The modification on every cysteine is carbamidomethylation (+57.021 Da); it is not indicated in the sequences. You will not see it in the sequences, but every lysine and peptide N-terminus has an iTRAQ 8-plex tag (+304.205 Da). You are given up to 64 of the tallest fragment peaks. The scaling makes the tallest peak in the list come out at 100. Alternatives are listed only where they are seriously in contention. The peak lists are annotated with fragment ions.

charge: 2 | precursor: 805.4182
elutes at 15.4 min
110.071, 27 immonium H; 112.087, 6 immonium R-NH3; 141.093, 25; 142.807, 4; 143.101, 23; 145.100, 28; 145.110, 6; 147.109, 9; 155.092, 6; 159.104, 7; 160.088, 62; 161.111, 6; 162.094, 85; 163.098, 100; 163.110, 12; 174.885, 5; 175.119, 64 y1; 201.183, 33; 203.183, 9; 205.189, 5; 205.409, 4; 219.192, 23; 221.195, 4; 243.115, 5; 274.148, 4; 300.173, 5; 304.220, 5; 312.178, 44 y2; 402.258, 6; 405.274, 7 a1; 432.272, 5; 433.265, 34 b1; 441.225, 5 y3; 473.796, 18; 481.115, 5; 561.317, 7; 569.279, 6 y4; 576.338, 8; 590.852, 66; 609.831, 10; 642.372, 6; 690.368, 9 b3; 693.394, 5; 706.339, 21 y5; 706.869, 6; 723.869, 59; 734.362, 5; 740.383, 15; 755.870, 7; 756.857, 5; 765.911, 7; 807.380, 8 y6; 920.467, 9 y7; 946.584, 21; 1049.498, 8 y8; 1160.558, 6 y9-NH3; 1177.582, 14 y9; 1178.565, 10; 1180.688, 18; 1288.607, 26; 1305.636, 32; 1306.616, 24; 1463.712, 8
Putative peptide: QQELTHQEHR (prob. 0.99)
Molecular formula: C60[13C]7H108N23[15N]O22
Precursor error: -3.5 ppm
Share of listed intensity explained: 24%
Backbone bonds with an ion: 9 of 9
Source protein: Vinculin (VCL, P18206)
Protein's organism: Homo sapiens
Precursor neutral mass: 1608.822 Da
Order not shown by the fragments: none

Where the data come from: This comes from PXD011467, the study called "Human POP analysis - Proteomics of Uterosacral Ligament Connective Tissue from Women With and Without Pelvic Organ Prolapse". The biological material was derived from Homo sapiens. Sample conditions: material: uterosacral ligament connective tissue. For digestion, trypsin was used. These spectra were measured on Q Exactive.